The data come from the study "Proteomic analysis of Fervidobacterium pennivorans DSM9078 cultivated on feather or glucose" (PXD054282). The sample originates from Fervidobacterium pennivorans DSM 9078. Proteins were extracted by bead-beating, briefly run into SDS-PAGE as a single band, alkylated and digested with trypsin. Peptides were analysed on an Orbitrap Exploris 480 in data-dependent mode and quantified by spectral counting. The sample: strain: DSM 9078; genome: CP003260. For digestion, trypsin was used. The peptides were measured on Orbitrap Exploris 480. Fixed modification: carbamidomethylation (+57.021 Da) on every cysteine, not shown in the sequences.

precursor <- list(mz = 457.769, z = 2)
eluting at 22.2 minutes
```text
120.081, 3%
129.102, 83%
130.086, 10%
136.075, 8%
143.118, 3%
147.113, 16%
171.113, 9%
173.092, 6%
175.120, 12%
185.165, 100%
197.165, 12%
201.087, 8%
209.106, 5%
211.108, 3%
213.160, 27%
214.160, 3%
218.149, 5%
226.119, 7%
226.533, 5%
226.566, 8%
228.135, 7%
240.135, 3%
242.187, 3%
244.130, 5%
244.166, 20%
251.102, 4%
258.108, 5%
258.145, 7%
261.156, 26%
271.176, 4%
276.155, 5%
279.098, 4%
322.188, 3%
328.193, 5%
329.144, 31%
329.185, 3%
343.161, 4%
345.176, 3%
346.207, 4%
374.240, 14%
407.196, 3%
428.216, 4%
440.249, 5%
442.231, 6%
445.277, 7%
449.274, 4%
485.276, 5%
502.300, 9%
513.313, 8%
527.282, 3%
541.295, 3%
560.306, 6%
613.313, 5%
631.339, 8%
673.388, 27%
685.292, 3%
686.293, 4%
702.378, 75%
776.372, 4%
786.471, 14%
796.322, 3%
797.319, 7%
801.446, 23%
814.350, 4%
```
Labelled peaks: [(185.165, "a_2"), (129.102, "y_1-H2O"), (702.378, "y_6"), (329.144, "AEQ internal"), (213.160, "b_2"), (261.156, "y_2"), (801.446, "y_7"), (147.113, "y_1"), (374.240, "y_3"), (130.086, "y_1-NH3"), (502.300, "y_4"), (171.113, "VA internal"), (201.087, "AE internal"), (631.339, "y_5"), (228.135, "IN internal"), (173.092, "AE-CO internal"), (442.231, "AEQI internal"), (485.276, "y_4-NH3"), (258.108, "EQ internal"), (244.130, "y_2-NH3"), (428.216, "VAEQ internal"), (541.295, "b_5"), (143.118, "VA-CO internal")]
What it could be:
  IVAEQINK, probability 99%
Mods: none
Chemical formula: C40H71N11O13
Calculated monoisotopic mass: 913.5233 Da
Matched intensity: 66%
Bond coverage: 7 of 7
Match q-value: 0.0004
Taxon: Fervidobacterium pennivorans
Neutral mass: 913.523 Da
Order not fixed by the main ion series: none
Another precursor seems to contribute: KILDVQAK, 2+, precursor 457.79. Ions: y_2 218.149, b_2 242.187, y_3 346.207, y_4 445.277, y_5 560.306, y_6 673.388, y_7 786.471